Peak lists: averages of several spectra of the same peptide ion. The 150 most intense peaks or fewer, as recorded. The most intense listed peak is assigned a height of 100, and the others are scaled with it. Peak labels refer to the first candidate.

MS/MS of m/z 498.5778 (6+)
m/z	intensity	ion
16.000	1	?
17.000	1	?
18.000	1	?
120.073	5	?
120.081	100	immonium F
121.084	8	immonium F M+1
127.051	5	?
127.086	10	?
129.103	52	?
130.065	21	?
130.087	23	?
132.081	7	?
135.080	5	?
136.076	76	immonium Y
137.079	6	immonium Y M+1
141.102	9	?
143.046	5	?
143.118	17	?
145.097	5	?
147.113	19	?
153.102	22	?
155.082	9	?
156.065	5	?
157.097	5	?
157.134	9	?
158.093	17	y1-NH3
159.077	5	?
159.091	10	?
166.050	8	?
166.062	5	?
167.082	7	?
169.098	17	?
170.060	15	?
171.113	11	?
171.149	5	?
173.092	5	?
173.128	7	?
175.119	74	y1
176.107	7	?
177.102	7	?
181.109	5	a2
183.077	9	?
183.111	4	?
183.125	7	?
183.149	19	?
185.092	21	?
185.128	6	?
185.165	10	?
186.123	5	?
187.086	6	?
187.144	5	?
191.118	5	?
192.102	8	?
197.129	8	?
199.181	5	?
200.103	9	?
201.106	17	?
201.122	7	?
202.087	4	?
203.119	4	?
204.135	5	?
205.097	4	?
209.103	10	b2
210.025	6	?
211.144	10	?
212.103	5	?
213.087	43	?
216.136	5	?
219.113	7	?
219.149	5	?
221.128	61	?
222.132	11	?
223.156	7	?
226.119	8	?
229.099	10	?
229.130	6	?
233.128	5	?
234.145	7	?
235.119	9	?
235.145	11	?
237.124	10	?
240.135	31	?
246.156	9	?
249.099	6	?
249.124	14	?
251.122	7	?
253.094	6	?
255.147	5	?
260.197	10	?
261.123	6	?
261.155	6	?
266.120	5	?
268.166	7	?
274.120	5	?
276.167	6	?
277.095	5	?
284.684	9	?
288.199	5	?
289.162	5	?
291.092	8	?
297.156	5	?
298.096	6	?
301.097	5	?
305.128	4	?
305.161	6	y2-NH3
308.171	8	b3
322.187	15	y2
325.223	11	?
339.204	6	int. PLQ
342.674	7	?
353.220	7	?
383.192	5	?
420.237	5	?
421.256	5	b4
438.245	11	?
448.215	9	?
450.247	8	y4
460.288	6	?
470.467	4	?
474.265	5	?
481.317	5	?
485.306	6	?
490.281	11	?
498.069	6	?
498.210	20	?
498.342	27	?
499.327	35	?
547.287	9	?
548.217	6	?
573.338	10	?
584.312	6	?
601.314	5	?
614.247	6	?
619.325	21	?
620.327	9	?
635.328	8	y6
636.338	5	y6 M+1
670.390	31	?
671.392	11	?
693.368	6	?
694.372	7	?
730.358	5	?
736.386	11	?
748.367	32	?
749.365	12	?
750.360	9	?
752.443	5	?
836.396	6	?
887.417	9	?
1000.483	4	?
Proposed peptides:
#1 HAVIHNQSN(+0.98)GSTYTPLQHIHN(+0.98)GQGAFR [fair, 75%]
#2 HAVIHN(+0.98)QSNGSTYTPLQHIHN(+0.98)GQGAFR [speculative, 15%]
Source protein: 2-oxoglutarate dehydrogenase E1 component (sucA, P0AFG3); Protein's organism: Escherichia coli

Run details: The sample is from Escherichia coli. Spectra were acquired by HCD fragmentation.